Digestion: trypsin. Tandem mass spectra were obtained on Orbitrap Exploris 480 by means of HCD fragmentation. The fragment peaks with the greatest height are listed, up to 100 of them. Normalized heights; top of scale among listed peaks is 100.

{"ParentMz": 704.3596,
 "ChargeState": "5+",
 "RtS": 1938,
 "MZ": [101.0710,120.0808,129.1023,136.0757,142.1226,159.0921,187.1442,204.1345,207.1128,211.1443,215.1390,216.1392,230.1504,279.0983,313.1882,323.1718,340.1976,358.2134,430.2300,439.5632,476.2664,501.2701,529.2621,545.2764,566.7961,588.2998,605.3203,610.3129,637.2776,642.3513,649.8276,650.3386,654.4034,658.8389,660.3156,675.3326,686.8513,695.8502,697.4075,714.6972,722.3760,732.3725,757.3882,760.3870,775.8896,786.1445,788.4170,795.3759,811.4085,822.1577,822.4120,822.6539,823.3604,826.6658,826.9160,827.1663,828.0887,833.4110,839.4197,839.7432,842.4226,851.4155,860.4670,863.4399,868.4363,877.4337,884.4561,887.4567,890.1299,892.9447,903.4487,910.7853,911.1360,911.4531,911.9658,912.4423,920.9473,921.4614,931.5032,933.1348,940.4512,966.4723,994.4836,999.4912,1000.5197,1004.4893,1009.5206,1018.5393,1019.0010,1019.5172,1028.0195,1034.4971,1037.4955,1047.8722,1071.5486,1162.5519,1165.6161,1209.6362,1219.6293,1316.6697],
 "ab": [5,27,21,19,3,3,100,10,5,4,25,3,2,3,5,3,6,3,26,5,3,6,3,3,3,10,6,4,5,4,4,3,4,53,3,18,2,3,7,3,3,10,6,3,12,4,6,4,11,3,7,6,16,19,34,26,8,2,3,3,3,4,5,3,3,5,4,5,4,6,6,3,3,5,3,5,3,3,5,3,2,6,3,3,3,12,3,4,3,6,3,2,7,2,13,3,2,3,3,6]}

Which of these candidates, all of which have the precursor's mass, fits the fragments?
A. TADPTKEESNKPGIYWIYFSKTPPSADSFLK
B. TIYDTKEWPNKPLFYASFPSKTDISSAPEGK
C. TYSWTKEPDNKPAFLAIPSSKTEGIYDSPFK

Result: B, TIYDTKEWPNKPLFYASFPSKTDISSAPEGK. The b and y ion matches total 2 for A, 27 for B and 4 for C.

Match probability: 0.99
Assigned peaks:
* 204.13 = y2
* 430.23 = y4
* 501.27 = y5
* 588.30 = y6
* 675.33 = y7
* 788.42 = y8
* 903.45 = y9
* 1004.49 = y10
* 566.80 = y11 2+
* 1219.63 = y12
* 610.31 = y12 2+
* 1316.67 = y13
* 658.84 = y13 2+
* 439.56 = y13 3+
* 732.37 = y14 2+
* 775.89 = y15 2+
* 811.41 = y16 2+
* 892.94 = y17 2+
* 966.47 = y18 2+
* 1071.55 = y20 2+
* 714.70 = y20 3+
* 215.14 = b2
* 722.38 = b6
* 851.42 = b7
* 1037.50 = b8
* 1028.02 = b17 2+
* 910.79 = b23 3+
* 129.10 = y1-H2O
* 649.83 = y13-H2O 2+
* 833.41 = b7-H2O
* 187.14 = a2
* 211.14 = internal PL
* 230.15 = internal TK
* 279.10 = internal YD
* 313.19 = internal PSK
* 340.20 = internal PNK
* 358.21 = internal PLF
* 529.26 = internal PSKTD
* 545.28 = internal TKEW
* 642.35 = internal PSKTDI
* 697.41 = internal PNKPLF
* 120.08 = imm F
* 136.08 = imm Y
* 159.09 = imm W